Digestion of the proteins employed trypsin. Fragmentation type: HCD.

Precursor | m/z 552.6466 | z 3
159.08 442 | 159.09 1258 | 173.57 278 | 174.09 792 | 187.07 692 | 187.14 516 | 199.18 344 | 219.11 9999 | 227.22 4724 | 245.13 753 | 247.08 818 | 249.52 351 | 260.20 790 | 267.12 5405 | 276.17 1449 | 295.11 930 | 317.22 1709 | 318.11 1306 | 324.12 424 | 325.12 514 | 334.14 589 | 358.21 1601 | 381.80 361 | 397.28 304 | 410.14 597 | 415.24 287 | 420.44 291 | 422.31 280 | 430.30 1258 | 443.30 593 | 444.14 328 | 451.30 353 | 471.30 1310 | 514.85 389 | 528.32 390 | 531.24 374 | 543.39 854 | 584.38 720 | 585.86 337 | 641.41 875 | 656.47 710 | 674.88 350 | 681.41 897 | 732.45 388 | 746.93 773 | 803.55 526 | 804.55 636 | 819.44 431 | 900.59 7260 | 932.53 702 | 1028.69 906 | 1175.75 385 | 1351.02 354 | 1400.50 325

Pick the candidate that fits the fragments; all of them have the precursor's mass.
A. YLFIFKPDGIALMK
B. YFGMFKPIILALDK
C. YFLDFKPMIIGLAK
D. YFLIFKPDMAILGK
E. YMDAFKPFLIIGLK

YMDAFKPFLIIGLK, choice E. Matched fragment ions of the b and y series: 1 for A, 1 for B, 1 for C, 3 for D and 14 for E.

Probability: 99%
Fragment annotation: 260.20 [y2], 267.12 [a2], 295.11 [b2], 317.22 [y3], 318.11 [int(MDA)], 334.14 [int(DAF)], 358.21 [int(PFL)], 397.28 [int(LIIG)], 410.14 [b3], 430.30 [y4], 471.30 [int(PFLI)], 514.85 [y9++], 543.39 [y5], 584.38 [int(PFLII)], 641.41 [int(PFLIIG)], 656.47 [y6], 681.41 [y12++], 746.93 [y13++], 803.55 [y7], 900.59 [y8], 1028.69 [y9], 1175.75 [y10]